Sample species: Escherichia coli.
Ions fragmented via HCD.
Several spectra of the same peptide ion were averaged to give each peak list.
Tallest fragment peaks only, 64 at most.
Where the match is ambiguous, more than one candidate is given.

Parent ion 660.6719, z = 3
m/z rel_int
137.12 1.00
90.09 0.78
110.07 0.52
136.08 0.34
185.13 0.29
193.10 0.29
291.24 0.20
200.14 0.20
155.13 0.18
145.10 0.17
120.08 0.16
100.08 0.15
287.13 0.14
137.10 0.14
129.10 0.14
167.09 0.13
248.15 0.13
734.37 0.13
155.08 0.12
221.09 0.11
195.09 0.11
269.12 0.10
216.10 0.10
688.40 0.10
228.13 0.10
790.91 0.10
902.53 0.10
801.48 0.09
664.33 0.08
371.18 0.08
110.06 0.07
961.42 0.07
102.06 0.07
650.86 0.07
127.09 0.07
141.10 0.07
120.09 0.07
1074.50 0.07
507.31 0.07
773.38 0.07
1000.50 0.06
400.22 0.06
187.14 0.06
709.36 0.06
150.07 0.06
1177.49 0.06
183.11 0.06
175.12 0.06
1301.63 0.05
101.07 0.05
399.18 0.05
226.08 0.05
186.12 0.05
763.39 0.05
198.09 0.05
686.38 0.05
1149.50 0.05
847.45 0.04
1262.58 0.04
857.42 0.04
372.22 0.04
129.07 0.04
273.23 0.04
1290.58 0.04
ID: KESSVKGYAGDTATTSEIK(+8.01)
Confidence: possible, 60%
Lower-ranked matches: none of these, possible, 40%
Identified fragments: {"Imm-E": 102.06, "Imm-Y": 136.08, "y1-H2O+": 137.12, "y1+": 155.13, "y6+": 686.38}